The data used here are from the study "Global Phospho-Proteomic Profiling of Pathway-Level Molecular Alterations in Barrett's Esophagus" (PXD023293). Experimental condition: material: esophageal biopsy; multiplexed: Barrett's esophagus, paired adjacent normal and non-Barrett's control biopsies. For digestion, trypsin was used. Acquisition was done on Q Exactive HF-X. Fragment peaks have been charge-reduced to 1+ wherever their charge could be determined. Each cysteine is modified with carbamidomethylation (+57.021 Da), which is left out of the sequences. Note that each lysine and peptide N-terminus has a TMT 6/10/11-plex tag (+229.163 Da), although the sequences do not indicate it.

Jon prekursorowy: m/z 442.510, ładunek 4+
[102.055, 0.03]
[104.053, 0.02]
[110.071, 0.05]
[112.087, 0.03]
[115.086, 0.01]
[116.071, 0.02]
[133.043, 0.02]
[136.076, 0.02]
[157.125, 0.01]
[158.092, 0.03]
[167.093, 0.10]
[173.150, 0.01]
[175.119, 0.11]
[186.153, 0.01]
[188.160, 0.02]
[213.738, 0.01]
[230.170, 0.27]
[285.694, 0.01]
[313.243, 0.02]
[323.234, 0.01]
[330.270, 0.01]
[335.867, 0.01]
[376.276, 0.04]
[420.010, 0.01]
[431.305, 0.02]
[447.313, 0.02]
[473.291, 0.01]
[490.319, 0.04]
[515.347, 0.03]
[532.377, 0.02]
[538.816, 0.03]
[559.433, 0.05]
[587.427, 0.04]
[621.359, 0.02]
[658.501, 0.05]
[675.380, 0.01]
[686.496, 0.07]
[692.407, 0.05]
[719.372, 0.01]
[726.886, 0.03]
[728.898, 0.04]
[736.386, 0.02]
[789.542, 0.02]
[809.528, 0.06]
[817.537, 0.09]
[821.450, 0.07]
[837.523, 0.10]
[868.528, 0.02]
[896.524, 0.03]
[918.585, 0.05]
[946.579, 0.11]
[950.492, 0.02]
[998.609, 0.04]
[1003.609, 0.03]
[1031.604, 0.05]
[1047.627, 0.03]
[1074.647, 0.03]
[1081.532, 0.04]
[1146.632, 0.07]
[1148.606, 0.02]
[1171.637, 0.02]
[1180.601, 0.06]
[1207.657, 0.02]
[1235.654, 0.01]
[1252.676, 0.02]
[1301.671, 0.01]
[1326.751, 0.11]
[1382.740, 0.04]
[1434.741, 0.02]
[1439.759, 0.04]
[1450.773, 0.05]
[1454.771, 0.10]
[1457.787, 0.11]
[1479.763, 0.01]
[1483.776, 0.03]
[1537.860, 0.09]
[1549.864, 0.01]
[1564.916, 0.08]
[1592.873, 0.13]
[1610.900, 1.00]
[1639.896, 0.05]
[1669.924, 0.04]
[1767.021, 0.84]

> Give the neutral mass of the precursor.
The neutral mass is 1766.011 Da, from (m/z − 1.00728) × 4.

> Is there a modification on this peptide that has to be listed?
Negative.

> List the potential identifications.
{"KVMEECKR": "secure, 99%"}

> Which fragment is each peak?
1767.02 p
230.17 cleaved tag
946.58 b4
175.12 y1
817.54 b3
821.45 y4
686.50 b2
1180.60 y7
692.41 y3
918.59 a4
559.43 a1
658.50 a2
1081.53 y6
587.43 b1
112.09 imm(R-NH3)
102.06 imm(E)
515.35 y2-NH3
158.09 y1-NH3
133.04 imm(C(cam))
104.05 imm(M)
950.49 y5
532.38 y2
1207.66 a6
789.54 a3
675.38 y3-NH3
1235.65 b6